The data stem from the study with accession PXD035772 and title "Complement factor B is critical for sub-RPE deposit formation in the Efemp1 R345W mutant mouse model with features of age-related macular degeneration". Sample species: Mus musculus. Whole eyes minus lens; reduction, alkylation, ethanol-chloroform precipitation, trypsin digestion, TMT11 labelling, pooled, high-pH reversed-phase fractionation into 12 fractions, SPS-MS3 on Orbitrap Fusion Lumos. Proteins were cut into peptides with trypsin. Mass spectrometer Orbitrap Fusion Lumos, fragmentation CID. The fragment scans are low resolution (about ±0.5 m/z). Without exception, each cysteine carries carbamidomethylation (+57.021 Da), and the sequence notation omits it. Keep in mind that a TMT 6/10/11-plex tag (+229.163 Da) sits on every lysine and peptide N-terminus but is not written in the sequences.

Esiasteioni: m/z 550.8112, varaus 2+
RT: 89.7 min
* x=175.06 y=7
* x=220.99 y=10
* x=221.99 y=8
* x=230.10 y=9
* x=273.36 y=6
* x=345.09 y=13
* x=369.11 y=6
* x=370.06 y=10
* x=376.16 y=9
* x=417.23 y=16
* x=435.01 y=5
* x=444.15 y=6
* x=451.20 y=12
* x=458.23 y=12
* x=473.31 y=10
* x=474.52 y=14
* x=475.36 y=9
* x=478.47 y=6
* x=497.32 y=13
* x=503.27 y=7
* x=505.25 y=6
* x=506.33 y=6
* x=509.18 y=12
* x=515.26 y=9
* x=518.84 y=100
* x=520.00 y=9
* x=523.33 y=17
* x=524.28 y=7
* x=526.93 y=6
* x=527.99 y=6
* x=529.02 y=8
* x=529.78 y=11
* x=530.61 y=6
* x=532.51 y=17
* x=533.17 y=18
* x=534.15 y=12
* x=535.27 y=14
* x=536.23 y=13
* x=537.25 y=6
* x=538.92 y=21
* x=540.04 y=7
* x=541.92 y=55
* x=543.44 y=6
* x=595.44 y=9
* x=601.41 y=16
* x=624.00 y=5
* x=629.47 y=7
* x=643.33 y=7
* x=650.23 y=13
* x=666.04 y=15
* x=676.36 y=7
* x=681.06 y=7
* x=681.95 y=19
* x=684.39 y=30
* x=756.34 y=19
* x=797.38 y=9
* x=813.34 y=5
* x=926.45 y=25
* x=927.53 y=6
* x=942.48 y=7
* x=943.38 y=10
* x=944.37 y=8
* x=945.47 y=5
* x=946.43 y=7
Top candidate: DLPELER (98%)
Precursor error: +0.2 ppm | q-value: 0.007 | Protein: Pleckstrin homology domain-containing family S member 1 (Plekhs1, Q8BW88) | Residues whose order the peaks leave open: P3-E4
Peak annotations: 175.06 y1, 417.23 y3, 643.33 y5, 756.34 y6, 345.09 b1, 458.23 b2, 684.39 b4, 797.38 b5, 926.45 b6, 541.92 precursor-H2O^2, 927.53 b6+i